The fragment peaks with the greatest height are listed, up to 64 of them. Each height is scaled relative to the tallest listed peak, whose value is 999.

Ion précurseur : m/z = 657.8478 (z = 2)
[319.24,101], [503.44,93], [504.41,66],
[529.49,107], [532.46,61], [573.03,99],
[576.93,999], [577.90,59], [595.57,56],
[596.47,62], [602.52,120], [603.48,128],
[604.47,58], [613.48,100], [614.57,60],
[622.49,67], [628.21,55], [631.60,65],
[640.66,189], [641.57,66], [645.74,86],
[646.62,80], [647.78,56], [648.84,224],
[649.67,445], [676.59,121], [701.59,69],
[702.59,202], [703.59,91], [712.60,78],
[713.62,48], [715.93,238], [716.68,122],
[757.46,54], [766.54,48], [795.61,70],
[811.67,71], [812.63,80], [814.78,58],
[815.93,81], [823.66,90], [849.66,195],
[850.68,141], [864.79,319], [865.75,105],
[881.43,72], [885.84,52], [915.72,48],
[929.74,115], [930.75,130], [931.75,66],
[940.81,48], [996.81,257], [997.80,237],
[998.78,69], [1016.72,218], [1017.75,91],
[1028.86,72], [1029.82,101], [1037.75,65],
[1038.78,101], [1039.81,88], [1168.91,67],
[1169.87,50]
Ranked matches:
#1 NGFFFGLTVANK: 99%
Mods: none
Molecular formula: C63H91N15O16
Cleavages seen: 4 of 11
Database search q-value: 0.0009
Source protein: Uncharacterized protein (SELMODRAFT_117665, D8R3J9)
Protein positions: 140-151
Species: Selaginella moellendorffii
Precursor neutral mass: 1313.681 Da
Stretches of unproven order: N1-F3, G6-L7, T8-K12
Fragment annotation:
- y5, 532.46
- y7, 702.59
- y8, 849.66
- y9, 996.81
- b3, 319.24
- b5, 613.48
- b5-NH3, 596.47
- b7-NH3, 766.54
- b10-NH3, 1037.75
- prec-H2O^2, 648.84
- y7 iso1, 703.59

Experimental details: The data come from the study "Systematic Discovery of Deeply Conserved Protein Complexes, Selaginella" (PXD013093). The sample material stems from Selaginella moellendorffii. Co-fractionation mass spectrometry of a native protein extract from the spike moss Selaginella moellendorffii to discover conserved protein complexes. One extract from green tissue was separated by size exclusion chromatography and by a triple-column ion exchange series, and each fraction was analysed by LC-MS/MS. The sample: run type: fraction series; material: green tissue; extract: native protein extract, size exclusion chromatography; fraction: SEC fraction 23. Protein cleavage by trypsin. Note that the instrument was Orbitrap Fusion Lumos. Fragment tolerance: 0.5 m/z.